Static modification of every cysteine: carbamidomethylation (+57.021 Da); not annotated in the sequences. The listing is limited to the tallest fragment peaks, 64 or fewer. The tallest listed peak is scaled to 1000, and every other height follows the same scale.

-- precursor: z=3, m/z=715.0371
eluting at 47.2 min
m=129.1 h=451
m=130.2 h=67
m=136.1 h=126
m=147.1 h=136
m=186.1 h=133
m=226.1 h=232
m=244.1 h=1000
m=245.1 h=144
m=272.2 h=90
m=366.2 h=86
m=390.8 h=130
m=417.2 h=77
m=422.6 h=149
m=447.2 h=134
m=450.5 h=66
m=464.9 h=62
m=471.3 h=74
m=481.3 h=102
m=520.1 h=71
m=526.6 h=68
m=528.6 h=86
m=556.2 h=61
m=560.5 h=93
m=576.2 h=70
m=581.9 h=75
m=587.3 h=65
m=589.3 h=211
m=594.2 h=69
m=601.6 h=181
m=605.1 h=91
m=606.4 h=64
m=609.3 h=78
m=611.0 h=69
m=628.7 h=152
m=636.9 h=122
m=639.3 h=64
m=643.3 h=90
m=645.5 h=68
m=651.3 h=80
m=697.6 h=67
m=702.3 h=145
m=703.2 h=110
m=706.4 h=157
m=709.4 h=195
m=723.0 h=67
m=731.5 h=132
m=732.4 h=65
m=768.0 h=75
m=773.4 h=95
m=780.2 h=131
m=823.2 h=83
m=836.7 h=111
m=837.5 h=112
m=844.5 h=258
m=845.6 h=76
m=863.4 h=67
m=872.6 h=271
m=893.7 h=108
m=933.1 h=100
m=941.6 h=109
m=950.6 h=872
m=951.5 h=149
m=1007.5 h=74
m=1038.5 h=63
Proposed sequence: GVGKEGDHIYLHLDHIDPK, probability 99%
Modifications: none | Molecular formula: C96H147N27O29 | Precursor error: +1.7 ppm | Explained intensity: 50% | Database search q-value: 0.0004 | Order not shown by the fragments: G1-K4, G6-D7, Y10-H12, L13-D14, I16-D17
Explained peaks:
ion	m/z
a2 or y1-H2O	129.1
imm. Y	136.1
y1	147.1
a3	186.1
y2-H2O	226.1
y2	244.1
b8++ or b11+++	390.8
b9++	447.2
b5	471.3
y15+++	601.6
y5	609.3
b7	643.3
parent-H2O+++	709.4
b14++	768.0
b8	780.2
b15++	836.7
y7	837.5
b17-H2O++	941.6
b17++	950.6
b10-H2O	1038.5

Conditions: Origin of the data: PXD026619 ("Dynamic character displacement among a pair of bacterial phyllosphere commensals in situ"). Species listed for the study: Rhizobium sp. Leaf68 and Sphingomonas sp. Leaf257. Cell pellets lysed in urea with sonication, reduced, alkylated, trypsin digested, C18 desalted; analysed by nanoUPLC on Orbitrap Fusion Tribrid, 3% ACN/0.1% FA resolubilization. For digestion, trypsin was used. MS2 spectra: HCD, acquired on Orbitrap Fusion. Expect fragment mass errors of up to 0.5 m/z.